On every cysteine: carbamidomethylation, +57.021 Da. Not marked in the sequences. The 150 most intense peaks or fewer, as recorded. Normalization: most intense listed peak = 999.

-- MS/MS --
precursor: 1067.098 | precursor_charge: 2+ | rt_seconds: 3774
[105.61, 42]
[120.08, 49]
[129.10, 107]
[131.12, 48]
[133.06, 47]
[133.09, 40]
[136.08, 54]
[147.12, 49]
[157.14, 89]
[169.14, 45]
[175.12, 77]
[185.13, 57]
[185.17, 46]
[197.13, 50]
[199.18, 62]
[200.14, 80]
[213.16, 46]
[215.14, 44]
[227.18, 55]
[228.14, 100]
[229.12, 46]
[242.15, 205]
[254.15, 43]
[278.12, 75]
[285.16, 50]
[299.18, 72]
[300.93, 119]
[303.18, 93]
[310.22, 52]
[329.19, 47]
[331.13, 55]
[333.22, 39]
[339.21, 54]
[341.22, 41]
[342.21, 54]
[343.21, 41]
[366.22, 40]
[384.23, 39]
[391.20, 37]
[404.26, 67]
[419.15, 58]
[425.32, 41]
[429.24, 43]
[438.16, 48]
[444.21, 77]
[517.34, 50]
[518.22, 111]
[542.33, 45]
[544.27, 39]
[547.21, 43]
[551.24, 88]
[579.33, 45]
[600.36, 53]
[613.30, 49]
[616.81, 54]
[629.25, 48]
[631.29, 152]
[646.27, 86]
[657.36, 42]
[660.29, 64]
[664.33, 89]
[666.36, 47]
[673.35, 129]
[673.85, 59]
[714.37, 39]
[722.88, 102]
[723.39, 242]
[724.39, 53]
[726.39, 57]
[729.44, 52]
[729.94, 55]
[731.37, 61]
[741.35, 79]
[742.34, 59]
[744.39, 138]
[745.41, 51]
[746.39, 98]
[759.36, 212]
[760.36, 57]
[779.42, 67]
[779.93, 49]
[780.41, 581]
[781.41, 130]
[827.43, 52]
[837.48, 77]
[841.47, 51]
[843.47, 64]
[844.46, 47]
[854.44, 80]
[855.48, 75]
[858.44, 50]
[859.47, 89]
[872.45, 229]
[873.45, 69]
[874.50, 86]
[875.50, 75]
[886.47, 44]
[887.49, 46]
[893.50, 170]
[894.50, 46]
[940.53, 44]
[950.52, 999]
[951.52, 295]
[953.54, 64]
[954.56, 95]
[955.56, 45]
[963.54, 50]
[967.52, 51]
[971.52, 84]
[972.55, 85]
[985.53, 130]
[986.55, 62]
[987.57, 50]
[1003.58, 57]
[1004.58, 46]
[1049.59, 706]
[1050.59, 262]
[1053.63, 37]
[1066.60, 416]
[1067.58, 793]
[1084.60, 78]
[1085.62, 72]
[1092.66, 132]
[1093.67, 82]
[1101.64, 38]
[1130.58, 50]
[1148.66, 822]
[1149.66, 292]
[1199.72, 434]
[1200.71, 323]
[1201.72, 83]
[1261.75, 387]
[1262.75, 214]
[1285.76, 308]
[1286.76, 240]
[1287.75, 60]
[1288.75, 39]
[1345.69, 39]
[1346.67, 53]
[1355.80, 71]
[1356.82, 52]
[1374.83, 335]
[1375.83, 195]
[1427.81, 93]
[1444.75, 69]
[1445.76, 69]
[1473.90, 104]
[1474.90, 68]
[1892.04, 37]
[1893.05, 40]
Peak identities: 175.12 y1 +R; 303.18 y3 +GA; 579.33 y5 +YL; 666.36 y6 +S; 723.39 y7 +G; 780.41 y8 +G; 893.50 y9 +I; 950.52 y10 +G; 1049.59 y11 +V; 1148.66 y12 +V; 1261.75 y13 +I; 1374.83 y14 +L; 1473.90 y15 +V; 1892.04 y19; 242.15 b2 +IQ; 329.19 b3 +S; 444.21 b4 +D; 660.29 b6 +SE; 759.36 b7 +V; 872.45 b8 +L; 985.53 b9 +I; 1084.60 b10 +V; 741.35 b7-H2O; 854.44 b8-H2O; 967.52 b9-H2O; 731.37 a7; 844.46 a8; 185.17 internal-VL-CO; 199.18 internal-LI-CO; 213.16 internal-VL; 227.18 internal-LI; 228.14 internal-GIG; 229.12 internal-EV; 285.16 internal-GIGG; 331.13 internal-QSD; 342.21 internal-EVL; 419.15 internal-SDSE; 425.32 internal-VLIV; 429.24 internal-SEVL; 136.08 Y immonium; 724.39 y7 13C; 760.36 b7 13C; 781.41 y8 13C; 873.45 b8 13C; 894.50 y9 13C; 951.52 y10 13C; 1050.59 y11 13C; 1149.66 y12 13C; 1262.75 y13 13C; 1375.83 y14 13C; 1474.90 y15 13C; 1893.05 y19 13C
Best hit: IQSDSEVLIVVGIGGSYLGAR
Estimated probability: 0.99
Modifications: none; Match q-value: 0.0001; Observed mass: 2132.181 Da; Order not shown by the fragments: I1-Q2, S5-E6, Y17-L18, G19-A20

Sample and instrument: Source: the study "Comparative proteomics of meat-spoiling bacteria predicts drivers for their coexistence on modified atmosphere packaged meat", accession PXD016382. The sample: material: bacterial cells; medium: meat simulation medium; time: exponential growth phase. For digestion, trypsin was used. Spectra were recorded on Q Exactive HF-X using HCD fragmentation.